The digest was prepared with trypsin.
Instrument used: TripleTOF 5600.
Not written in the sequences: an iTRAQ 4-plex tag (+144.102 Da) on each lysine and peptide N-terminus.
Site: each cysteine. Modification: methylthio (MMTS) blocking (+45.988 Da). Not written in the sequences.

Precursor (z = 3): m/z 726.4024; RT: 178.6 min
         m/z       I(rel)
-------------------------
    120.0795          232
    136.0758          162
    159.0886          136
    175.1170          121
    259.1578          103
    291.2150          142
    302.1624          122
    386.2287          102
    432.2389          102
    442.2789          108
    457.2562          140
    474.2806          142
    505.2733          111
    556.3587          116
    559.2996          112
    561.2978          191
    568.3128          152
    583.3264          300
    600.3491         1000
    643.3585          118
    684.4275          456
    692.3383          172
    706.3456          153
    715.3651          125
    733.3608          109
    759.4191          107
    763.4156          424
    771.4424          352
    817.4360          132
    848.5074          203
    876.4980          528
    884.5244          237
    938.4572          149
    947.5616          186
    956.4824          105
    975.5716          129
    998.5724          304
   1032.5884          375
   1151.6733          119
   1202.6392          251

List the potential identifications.
RALDYLVGFNLSPLLWR
Posterior probability: 0.99

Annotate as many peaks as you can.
{"b4+": 600.35, "b6+": 876.50, "y5+": 684.43, "b5+": 763.42, "b8+": 1032.59, "y6+": 771.44, "y8+": 998.57, "b4-NH3+": 583.33, "y10+": 1202.64, "y7+": 884.52, "imm(F)": 120.08, "a6+": 848.51, "imm(Y)": 136.08, "y3+": 474.28, "y3-NH3+": 457.26, "imm(W)": 159.09, "b7+": 975.57, "y1+": 175.12, "y6++": 386.23}

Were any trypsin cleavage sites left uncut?
Yes, 1; the enzyme did not cut after R1.

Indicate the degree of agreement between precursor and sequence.
The error is -19.5 ppm, given a calculated m/z of 726.4166.

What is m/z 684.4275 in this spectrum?
Ion y5+ is the peak at m/z 684.4275: the last 5 residues (PLLWR), charge 1+.

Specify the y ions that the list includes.
y1, y3, y5, y6, y7, y8 and y10.